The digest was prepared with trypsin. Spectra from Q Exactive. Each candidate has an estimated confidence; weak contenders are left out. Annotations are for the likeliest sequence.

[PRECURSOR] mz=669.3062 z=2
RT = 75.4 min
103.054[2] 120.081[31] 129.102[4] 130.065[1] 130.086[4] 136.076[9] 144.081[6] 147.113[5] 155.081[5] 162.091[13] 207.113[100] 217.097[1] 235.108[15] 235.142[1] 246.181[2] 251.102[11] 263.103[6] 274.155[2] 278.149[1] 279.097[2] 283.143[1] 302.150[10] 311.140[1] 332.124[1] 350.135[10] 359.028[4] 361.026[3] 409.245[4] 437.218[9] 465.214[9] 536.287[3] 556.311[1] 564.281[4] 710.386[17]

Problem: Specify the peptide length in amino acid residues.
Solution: 11 residues long.

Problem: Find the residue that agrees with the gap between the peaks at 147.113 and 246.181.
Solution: A gap of 99.068 fits valine (V), residue mass 99.068.

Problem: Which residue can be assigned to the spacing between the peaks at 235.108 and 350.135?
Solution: Peak-to-peak difference 115.027; matches aspartate (D), residue mass 115.027.

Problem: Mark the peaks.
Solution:
* 147.11 = y1
* 246.18 = y2
* 409.25 = y3
* 556.31 = y4
* 710.39 = y6
* 235.11 = b2
* 350.14 = b3
* 129.10 = y1-H2O
* 130.09 = y1-NH3
* 217.10 = b2-H2O
* 332.12 = b3-H2O
* 207.11 = a2
* 155.08 = PG internal
* 251.10 = DY-CO internal
* 263.10 = FD internal
* 279.10 = DY internal
* 283.14 = FY-CO internal
* 302.15 = PGF internal
* 311.14 = FY internal
* 465.21 = PGFY internal
* 564.28 = PGFYV internal
* 120.08 = imm(F)
* 136.08 = imm(Y)

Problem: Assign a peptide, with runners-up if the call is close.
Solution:
1) SFDYDPGFYVK, 0.99